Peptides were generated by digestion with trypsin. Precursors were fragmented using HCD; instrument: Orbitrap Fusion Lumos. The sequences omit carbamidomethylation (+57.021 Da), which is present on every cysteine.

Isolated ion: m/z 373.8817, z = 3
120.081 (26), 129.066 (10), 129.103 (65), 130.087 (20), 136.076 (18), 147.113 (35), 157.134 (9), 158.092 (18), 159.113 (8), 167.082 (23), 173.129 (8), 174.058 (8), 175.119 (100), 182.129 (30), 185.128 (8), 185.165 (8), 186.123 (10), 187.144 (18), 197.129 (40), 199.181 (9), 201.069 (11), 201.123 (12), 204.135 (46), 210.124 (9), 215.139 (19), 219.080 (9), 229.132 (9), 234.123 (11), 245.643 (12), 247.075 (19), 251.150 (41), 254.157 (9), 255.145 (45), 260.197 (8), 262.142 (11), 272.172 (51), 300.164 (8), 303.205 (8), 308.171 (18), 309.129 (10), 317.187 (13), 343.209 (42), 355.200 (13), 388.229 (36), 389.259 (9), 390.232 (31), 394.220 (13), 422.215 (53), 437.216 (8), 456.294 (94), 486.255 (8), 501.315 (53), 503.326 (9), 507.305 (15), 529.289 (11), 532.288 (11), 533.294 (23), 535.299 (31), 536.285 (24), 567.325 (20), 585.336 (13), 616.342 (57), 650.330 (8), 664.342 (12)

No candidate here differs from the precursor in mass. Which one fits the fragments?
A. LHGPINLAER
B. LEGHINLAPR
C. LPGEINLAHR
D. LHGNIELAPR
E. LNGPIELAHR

Selected: D, LHGNIELAPR.

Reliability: almost certain
Ions assigned:
m/z 175.119: y1+
m/z 456.294: y4+
m/z 422.215: b4+
m/z 272.172: y2+
m/z 255.145: y2-NH3+
m/z 343.209: y3+
m/z 251.150: b2+
m/z 535.299: b5+
m/z 567.325: y5-H2O+
m/z 308.171: b3+
m/z 158.092: y1-NH3+
m/z 507.305: a5+
m/z 394.220: a4+
m/z 585.336: y5+
m/z 664.342: b6+
m/z 309.129: internal HGN